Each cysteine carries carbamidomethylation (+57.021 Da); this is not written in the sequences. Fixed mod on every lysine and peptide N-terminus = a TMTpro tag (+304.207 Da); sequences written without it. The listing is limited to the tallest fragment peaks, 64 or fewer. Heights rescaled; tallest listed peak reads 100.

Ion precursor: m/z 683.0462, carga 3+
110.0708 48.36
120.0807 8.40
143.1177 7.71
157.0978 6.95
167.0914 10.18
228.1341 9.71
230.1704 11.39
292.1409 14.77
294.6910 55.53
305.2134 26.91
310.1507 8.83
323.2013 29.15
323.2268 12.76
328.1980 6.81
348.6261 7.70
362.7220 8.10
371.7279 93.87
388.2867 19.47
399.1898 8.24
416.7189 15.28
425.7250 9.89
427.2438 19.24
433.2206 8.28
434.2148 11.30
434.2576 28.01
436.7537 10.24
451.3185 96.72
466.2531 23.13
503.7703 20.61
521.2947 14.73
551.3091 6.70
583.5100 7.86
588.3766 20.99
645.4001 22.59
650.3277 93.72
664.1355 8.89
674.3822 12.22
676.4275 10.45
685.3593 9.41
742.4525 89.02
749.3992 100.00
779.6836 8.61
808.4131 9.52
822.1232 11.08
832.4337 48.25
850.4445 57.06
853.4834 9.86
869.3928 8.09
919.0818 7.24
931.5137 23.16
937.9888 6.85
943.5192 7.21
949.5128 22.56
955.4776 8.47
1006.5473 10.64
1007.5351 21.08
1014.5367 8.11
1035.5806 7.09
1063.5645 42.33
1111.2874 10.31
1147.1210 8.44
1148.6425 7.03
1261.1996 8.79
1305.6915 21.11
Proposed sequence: ESEVTVGGLEPGHK (prob. 99%)
Elemental formula: C77[13C]14H149N19[15N]4O29
Theoretical neutral mass: 2046.1243 Da
Share of listed intensity explained: 71%
Backbone bonds with an ion: 12 of 13
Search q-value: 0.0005
Protein: Tenascin-X (TNXB, P22105)
Position in protein: 1422-1435
Protein's organism: Homo sapiens
Peak assignments: b(4) = 749.3992; y(1) = 451.3185; y(4)^2 = 371.7279; b(3) = 650.3277; y(4) = 742.4525; b(5) = 850.4445; y(2)^2 = 294.6910; imm. H = 110.0708; b(5)-H2O = 832.4337; b(8) = 1063.5645; y(3)^2 = 323.2013; b(1) = 434.2576; whole tag = 305.2134; b(6)-H2O = 931.5137; y(3) = 645.4001; b(6) = 949.5128; b(10) = 1305.6915; y(2) = 588.3766; y(5)-H2O^2 = 427.2438; internal PGH = 292.1409; b(2) = 521.2947; b(7) = 1006.5473; y(5)-H2O = 853.4834; internal GGL = 228.1341; internal VG = 157.0978

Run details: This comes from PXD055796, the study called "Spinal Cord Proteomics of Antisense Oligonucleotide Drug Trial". organism=Homo sapiens. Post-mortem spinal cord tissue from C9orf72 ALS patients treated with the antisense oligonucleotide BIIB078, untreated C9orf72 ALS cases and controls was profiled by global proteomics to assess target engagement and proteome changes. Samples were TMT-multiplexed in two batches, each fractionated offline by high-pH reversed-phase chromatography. Sample details: run type: fraction series; material: spinal cord tissue; extract: high-pH reversed-phase peptide fraction; fraction: 60. The peptides come from proteins digested with trypsin. Spectra were recorded on Orbitrap Astral using HCD fragmentation.